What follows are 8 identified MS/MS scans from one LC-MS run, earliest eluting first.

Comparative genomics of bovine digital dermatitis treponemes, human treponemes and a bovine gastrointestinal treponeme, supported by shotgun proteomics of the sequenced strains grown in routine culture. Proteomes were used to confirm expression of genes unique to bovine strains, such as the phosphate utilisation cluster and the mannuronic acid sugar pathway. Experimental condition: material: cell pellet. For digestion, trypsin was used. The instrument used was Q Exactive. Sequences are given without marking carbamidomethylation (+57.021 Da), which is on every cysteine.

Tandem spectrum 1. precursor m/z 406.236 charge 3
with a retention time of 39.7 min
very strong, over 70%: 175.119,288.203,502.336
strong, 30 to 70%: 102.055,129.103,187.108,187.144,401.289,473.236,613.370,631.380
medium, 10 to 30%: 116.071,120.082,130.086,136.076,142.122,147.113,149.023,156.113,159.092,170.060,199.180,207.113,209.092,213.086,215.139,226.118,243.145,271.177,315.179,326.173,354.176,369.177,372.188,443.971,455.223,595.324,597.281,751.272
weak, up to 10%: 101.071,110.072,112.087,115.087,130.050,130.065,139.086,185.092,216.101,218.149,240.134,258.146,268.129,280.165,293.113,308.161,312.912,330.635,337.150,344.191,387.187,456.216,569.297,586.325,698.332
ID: NKETLETLIR
Probability: 99%
Other candidates: none found
Molecular formula: C52H93N15O18
Cleavages seen: 8 of 9
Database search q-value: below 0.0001
Annotated peaks:
y1: 175.119
y2: 288.203
y3: 401.289
y4: 502.336
y5: 631.380
b2: 243.145
b3: 372.188
b4: 473.236
b5: 586.325
y2-NH3: 271.177
y5-H2O: 613.370
b2-NH3: 226.118
b3-H2O: 354.176
b4-H2O: 455.223
b4-NH3: 456.216
b5-NH3: 569.297
b6-NH3: 698.332
a3: 344.191
internal TL-CO: 187.144
internal TL: 215.139
internal KE-H2O: 240.134
internal KE: 258.146
Imm-E: 102.055
Imm-R-NH3: 112.087

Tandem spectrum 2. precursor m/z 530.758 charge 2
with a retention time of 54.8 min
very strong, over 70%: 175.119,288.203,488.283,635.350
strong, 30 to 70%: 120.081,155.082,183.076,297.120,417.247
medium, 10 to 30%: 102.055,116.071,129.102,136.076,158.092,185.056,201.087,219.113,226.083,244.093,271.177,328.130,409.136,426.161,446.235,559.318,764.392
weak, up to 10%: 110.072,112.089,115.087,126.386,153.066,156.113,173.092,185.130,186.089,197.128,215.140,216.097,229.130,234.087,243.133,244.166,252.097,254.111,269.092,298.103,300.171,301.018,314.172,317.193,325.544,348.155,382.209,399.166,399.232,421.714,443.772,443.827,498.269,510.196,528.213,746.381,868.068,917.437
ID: [-17.0265]-QANEFAELR
Probability: 99%
Other candidates: none found
Molecular formula: C46H69N13O16
Cleavages seen: 7 of 8
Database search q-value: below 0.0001
Annotated peaks:
y1: 175.119
y2: 288.203
y3: 417.247
y4: 488.283
y5: 635.350
y6: 764.392
b2: 183.076
b3: 297.120
b4: 426.161
y1-NH3: 158.092
y2-NH3: 271.177
y3-H2O: 399.232
y6-H2O: 746.381
b4-NH3: 409.136
a2: 155.082
internal AE-CO: 173.092
internal AN: 186.089
internal AE: 201.087
internal EL-CO: 215.140
internal NE-CO: 216.097
internal FA: 219.113
internal NE-H2O: 226.083
internal EL: 243.133
internal NE: 244.093
internal AEL: 314.172
internal EFA: 348.155
Imm-E: 102.055
Imm-R-NH3: 112.089
Imm-F: 120.081

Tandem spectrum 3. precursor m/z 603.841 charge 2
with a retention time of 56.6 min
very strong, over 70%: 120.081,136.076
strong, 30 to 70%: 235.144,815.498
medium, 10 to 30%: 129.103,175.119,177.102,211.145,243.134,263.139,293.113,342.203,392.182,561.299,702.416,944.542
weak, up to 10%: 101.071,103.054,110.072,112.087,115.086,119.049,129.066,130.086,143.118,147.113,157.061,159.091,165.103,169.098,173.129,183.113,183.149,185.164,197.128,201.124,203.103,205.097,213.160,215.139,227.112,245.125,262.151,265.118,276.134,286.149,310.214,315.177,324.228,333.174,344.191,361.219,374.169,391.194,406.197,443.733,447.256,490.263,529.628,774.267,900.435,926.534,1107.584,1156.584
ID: VYELVLEVSR
Probability: 99%
Other candidates: none found
Molecular formula: C55H91N13O17
Cleavages seen: 7 of 9
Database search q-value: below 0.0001
Annotated peaks:
y1: 175.119
y2: 262.151
y3: 361.219
y4: 490.263
y6: 702.416
y7: 815.498
y8: 944.542
b2: 263.139
b3: 392.182
y3-NH3: 344.191
y8-H2O: 926.534
b3-H2O: 374.169
a2: 235.144
internal LV-CO: 185.164
internal LV: 213.160
internal EL-CO: 215.139
internal EL: 243.134
internal YE-CO: 265.118
internal YE: 293.113
internal ELV: 342.203
internal YEL: 406.197
Imm-R-NH3: 112.087
Imm-Y: 136.076

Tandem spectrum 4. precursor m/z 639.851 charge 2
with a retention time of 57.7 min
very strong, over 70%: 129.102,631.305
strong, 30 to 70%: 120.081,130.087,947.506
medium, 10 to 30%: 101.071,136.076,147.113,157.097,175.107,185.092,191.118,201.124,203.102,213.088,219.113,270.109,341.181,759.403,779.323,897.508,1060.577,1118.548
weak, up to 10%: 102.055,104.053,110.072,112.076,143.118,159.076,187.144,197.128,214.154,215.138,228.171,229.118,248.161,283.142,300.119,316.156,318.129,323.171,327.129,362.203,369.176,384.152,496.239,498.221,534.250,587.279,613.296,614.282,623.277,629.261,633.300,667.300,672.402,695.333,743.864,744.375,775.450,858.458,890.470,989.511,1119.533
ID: AFIGDTALETLK
Probability: 90%
Other candidates: none found
Molecular formula: C58H95N13O19
Cleavages seen: 5 of 11
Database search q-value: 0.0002
Annotated peaks:
y1: 147.113
y7: 775.450
y8: 890.470
y9: 947.506
y10: 1060.577
b2: 219.113
y1-H2O: 129.102
y1-NH3: 130.087
b6-H2O: 587.279
a2: 191.118
Imm-E: 102.055
Imm-F: 120.081

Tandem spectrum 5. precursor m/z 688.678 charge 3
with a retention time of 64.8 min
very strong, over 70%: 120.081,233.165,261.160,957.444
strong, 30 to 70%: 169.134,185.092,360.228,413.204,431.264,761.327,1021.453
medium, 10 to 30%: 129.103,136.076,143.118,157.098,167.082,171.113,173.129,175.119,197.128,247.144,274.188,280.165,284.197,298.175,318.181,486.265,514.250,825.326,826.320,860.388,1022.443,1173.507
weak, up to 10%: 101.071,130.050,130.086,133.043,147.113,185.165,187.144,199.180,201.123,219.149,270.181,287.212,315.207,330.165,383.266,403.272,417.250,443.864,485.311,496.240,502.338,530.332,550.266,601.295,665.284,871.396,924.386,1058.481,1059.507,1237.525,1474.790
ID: LFVAVPSLDTPVCDM[+15.9949]EVR
Probability: 99%
Other candidates: none found
Molecular formula: C90H146N22O29S2
Cleavages seen: 12 of 17
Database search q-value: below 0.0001
Annotated peaks:
y1: 175.119
y2: 274.188
y4: 550.266
y5: 665.284
y6: 825.326
y7: 924.386
y8: 1021.453
y10: 1237.525
b2: 261.160
b3: 360.228
b4: 431.264
b5: 530.332
y4-CH4SO: 486.265
y5-CH4SO: 601.295
y6-CH4SO: 761.327
y7-CH4SO: 860.388
y8-CH4SO: 957.444
a2: 233.165
a4: 403.272
a5: 502.338
internal VAV: 270.181
internal PSL-H2O: 280.165
internal PSL: 298.175
internal FVA: 318.181
internal LDT: 330.165
internal PSLD: 413.204
internal FVAV: 417.250
internal PSLDT: 514.250
Imm-F: 120.081
Imm-C(cam): 133.043

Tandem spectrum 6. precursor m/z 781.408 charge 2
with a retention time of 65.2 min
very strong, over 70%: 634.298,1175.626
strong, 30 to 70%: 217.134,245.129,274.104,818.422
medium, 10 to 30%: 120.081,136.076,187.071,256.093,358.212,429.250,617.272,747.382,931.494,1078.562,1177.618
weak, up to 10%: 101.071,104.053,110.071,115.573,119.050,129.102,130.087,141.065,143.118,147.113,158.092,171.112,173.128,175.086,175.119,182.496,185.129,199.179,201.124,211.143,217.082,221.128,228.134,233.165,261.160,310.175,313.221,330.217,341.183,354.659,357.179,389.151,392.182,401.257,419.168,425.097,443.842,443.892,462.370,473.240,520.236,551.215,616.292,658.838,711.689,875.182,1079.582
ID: ADSLPFIAIPTTCR
Probability: 99%
Other candidates: none found
Molecular formula: C69H112N18O21S
Cleavages seen: 7 of 13
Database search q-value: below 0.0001
Annotated peaks:
y1: 175.119
y5: 634.298
y6: 747.382
y7: 818.422
y10: 1175.626
b2: 187.071
b3: 274.104
y1-NH3: 158.092
y3-NH3: 419.168
y5-H2O: 616.292
y5-NH3: 617.272
b3-H2O: 256.093
internal SL-CO: 173.128
internal IA: 185.129
internal SL: 201.124
internal LP: 211.143
internal PF-CO: 217.134
internal FI-CO: 233.165
internal PF: 245.129
internal FI: 261.160
internal LPF: 358.212
internal PFIA: 429.250
Imm-F: 120.081

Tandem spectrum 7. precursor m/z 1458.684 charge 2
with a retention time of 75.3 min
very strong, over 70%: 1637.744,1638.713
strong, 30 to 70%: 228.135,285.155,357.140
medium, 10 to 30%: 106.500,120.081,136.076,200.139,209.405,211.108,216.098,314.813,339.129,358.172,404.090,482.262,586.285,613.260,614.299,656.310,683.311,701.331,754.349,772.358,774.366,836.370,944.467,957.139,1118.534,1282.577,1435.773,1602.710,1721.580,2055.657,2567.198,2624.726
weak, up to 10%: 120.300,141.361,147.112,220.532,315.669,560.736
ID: NLGFNTAAVLYDPGSDYSSGLYESFTK
Probability: 90%
Other candidates: none found
Molecular formula: C132H190N30O45
Cleavages seen: 8 of 26
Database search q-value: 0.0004
Annotated peaks:
y1: 147.112
y4: 482.262
y6: 774.366
y8: 944.467
y10: 1118.534
y15: 1637.744
b2: 228.135
b3: 285.155
b2-NH3: 211.108
b7-NH3: 701.331
b8-NH3: 772.358
a2: 200.139
internal NT: 216.098
internal DPGS: 357.140
internal NTAA: 358.172
Imm-F: 120.081
Imm-Y: 136.076

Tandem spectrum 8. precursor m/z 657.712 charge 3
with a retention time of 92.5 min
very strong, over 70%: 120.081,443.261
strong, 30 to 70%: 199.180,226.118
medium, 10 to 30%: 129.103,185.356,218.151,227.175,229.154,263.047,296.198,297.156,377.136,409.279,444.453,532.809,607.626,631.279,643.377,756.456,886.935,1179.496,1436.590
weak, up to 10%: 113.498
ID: LLSLINDFADLLSLPQAK
Probability: 90%
Other candidates: none found
Molecular formula: C91H151N21O27
Cleavages seen: 5 of 17
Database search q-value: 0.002
Annotated peaks:
y2: 218.151
y4: 443.261
y6: 643.377
y7: 756.456
b2: 227.175
y1-H2O: 129.103
b3-H2O: 296.198
b4-H2O: 409.279
a2: 199.180
internal PQ: 226.118
internal PQA: 297.156
Imm-F: 120.081